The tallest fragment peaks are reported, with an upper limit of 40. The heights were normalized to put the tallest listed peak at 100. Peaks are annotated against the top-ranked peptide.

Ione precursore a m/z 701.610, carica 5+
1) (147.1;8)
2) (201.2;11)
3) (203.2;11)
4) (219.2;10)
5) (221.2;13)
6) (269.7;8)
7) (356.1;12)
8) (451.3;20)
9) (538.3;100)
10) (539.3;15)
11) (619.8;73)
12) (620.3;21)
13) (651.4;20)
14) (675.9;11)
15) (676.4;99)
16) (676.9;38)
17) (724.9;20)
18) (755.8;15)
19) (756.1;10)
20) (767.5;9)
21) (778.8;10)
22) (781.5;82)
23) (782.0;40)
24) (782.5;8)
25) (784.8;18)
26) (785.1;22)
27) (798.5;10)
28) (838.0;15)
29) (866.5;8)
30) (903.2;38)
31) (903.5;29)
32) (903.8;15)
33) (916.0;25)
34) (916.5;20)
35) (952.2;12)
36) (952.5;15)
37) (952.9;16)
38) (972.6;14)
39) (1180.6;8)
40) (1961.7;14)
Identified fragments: -
ID: none found
Precursor neutral mass: 3503.014 Da

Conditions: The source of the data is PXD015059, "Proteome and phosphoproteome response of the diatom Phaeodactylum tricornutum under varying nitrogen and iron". The sample analysed here came from Phaeodactylum tricornutum. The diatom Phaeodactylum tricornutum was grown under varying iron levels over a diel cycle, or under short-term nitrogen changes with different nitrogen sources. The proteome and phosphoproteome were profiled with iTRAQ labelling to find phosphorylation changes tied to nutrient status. Conditions of this sample: material: cells; fraction: fraction 1. These spectra were measured on LTQ Orbitrap Velos. Fragment tolerance: 0.5 m/z.